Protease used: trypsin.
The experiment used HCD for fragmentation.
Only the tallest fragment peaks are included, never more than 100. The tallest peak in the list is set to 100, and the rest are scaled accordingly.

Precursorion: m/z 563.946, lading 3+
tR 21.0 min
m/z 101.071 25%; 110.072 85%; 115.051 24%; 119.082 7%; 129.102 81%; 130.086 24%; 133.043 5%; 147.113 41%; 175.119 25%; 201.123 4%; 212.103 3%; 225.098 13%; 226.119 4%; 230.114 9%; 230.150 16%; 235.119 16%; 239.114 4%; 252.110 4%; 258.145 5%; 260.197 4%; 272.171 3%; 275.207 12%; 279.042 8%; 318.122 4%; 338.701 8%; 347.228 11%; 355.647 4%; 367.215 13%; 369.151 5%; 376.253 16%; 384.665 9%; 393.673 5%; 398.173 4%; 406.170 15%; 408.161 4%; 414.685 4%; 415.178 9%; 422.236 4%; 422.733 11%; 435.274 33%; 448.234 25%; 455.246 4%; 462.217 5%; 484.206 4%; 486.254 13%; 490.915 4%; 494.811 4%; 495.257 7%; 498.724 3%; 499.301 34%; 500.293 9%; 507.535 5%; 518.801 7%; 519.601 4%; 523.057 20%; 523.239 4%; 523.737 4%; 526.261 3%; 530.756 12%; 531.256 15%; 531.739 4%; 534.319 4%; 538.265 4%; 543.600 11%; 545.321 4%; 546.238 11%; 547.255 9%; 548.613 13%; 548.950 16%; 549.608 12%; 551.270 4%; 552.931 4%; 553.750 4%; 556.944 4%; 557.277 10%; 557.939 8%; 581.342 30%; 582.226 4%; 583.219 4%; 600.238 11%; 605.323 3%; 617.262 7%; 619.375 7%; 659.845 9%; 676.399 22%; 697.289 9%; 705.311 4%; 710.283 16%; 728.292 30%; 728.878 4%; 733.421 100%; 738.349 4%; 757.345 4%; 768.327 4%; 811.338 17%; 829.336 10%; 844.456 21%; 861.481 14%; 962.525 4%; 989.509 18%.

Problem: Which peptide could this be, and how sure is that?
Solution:
  (carb)-ASSHSSQTQGGGSVTKK | 99%

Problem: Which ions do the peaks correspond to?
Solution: 733.42: y8 | 110.07: immonium H | 129.10: y1-H2O | 147.11: y1 | 728.29: b7 | 101.07: immonium Q | 115.05: b1 | 130.09: y1-NH3 | 676.40: y7 | 844.46: y9-NH3 | 811.34: b8-H2O | 710.28: b7-H2O | 230.15: internal-TK | 376.25: y3 | 406.17: b8-H2O++ | 861.48: y9 | 367.22: y8++ | 225.10: internal-SH | 275.21: y2 | 422.73: y9-NH3++ | 600.24: b6 | 829.34: b8 | 415.18: b8++ | 230.11: internal-QT | 338.70: y7++ | 557.94: precursor-H2O+++ | 619.38: y6 | 582.23: b6-H2O | 355.65: b7-H2O++ | 201.12: internal-VT | 545.32: y5-NH3 | 422.24: y9-H2O++ | 962.53: y10 | 408.16: b4-H2O | 212.10: internal-QT-H2O

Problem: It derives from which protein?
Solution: Prelamin-A/C (LMNA, P02545), residues 402 to 418.

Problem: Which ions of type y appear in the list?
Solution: y1, y2, y3, y6, y7, y8, y9 and y10.